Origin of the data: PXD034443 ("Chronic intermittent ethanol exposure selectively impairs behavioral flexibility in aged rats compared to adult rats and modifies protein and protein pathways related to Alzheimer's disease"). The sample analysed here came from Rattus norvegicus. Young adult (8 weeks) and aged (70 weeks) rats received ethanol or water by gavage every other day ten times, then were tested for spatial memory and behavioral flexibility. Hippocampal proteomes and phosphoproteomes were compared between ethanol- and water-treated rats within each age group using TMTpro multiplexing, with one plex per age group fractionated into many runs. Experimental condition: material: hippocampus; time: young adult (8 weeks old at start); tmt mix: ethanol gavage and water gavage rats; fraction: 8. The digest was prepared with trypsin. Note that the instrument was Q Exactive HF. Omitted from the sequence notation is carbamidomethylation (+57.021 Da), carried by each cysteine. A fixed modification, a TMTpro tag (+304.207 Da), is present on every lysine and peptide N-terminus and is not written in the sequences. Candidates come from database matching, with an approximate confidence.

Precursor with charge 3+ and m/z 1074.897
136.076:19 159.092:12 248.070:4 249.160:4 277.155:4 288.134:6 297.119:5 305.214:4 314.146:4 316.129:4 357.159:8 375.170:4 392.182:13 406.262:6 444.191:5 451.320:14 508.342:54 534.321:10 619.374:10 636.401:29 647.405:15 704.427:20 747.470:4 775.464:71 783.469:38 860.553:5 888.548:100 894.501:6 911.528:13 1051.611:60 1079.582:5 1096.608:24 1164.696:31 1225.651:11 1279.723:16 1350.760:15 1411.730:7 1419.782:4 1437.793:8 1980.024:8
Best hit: TQLGAIYIDASCLTWEGQQFQGK - 99%
Monoisotopic mass: 3221.6676 Da
Explained intensity: 99%
Bond coverage: 19 of 22
Species: Rattus norvegicus
Ions assigned:
m/z 136.076: imm(Y)
m/z 159.092: imm(W)
m/z 248.070: internal SC
m/z 249.160: internal IY-CO
m/z 277.155: internal IY
m/z 288.134: internal TW
m/z 305.214: tag ion
m/z 314.146: internal GQQ
m/z 316.129: internal WE
m/z 357.159: internal CLT-H2O
m/z 375.170: internal CLT
m/z 392.182: internal YID
m/z 406.262: b1
m/z 451.320: y1
m/z 508.342: y2
m/z 534.321: b2
m/z 619.374: y3-NH3
m/z 636.401: y3
m/z 647.405: b3
m/z 704.427: b4
m/z 747.470: a5
m/z 775.464: b5
m/z 783.469: y4
m/z 860.553: a6
m/z 888.548: b6
m/z 894.501: y5-NH3
m/z 911.528: y5
m/z 1051.611: b7
m/z 1079.582: y7-NH3
m/z 1096.608: y7
m/z 1164.696: b8
m/z 1225.651: y8
m/z 1279.723: b9
m/z 1350.760: b10
m/z 1411.730: y9
m/z 1419.782: b11-H2O
m/z 1437.793: b11
m/z 1980.024: b15-H2O